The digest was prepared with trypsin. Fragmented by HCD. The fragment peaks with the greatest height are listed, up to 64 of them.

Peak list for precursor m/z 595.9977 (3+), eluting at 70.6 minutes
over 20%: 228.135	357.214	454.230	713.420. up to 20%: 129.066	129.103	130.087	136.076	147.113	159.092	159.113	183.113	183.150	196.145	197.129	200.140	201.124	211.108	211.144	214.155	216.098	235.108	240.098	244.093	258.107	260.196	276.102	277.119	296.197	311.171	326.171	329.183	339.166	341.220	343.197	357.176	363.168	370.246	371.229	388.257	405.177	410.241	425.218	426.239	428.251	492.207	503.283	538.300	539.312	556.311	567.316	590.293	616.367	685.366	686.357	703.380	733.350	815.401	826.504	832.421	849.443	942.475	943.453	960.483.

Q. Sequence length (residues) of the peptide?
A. The peptide has 15 residues.

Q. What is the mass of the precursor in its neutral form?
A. Neutral mass = 3 × (m/z − 1.00728) = 1784.971 Da.

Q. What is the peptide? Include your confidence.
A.
- LNISQFEQIPLDQLK [99%]

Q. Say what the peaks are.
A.
y6+: 713.420
b2+: 228.135
y6++: 357.214
int PLDQ: 454.230
y4+: 503.283
int PLD: 326.171
y5+: 616.367
int PLDQL: 567.316
int IP-CO: 183.150
int DQ: 244.093
int QFE: 405.177
b5+: 556.311
b6+: 703.380
int SQ: 216.098
int FE: 277.119
y7+: 826.504
y3-NH3+: 371.229
b7+: 832.421
b3+: 341.220
int IS-H2O: 183.113
y1+: 147.113
y3+: 388.257
b8+: 960.483
int LDQ: 357.176
int IP: 211.144
int EQ-H2O: 240.098
b8-NH3+: 943.453
a2+: 200.140
b6-NH3+: 686.357
y3-H2O+: 370.246
int SQFE: 492.207
int SQF: 363.168
y2+: 260.196
b2-NH3+: 211.108
int EQ: 258.107
y1-H2O+: 129.103
b4+: 428.251
int IS: 201.124
b7-NH3+: 815.401
int ISQ: 329.183
b5-H2O+: 538.300
y1-NH3+: 130.087
b4-H2O+: 410.241
b6-H2O+: 685.366
int ISQ-H2O: 311.171
b8-H2O+: 942.475

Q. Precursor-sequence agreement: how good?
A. m/z calculated: 595.9964. Resulting error: +2.2 ppm.

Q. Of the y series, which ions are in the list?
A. y1, y2, y3, y4, y5, y6 and y7.